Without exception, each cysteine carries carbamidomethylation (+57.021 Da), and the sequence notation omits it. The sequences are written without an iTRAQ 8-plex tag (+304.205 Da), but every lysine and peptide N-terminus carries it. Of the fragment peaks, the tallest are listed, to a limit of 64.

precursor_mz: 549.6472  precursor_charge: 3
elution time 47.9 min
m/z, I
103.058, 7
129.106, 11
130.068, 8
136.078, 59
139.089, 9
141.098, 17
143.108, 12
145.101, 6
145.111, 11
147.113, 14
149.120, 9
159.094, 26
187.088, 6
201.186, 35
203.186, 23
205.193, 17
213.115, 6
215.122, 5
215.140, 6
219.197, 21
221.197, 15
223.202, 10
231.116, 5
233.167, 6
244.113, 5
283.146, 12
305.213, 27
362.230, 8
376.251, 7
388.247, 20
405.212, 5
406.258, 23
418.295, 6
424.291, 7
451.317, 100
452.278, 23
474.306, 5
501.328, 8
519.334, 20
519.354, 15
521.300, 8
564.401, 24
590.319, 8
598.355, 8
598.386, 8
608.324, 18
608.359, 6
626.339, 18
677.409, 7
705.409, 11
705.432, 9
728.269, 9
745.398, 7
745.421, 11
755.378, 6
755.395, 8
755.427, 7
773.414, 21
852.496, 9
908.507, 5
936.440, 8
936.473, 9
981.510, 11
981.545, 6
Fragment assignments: {"451.317": "y1", "564.401": "y2", "452.278": "b1", "626.339": "b3", "773.414": "b4", "936.473": "b5", "521.300": "b2-H2O", "608.324": "b3-H2O", "755.395": "b4-H2O", "424.291": "a1", "598.355": "a3", "745.421": "a4", "136.078": "Y immonium", "305.213": "intact tag"}
Peptide call: FSSFYFLK
Confidence: 99%
Modified residues: only the fixed ones | Chemical formula: C68[13C]14H119N15[15N]2O18 | Precursor mass error: -8.0 ppm | Explained intensity: 39% | Backbone bonds with an ion: 6 of 7 | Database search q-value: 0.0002 | Organism: Felis catus | Precursor neutral mass: 1645.920 Da | Order taken from the database: none

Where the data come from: Species sampled: Felis catus. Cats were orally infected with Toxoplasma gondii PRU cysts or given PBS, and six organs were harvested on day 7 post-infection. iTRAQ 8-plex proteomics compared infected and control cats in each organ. Conditions of this sample: time: 7 days post-infection. The digestion used trypsin. The instrument in this experiment was TripleTOF 5600.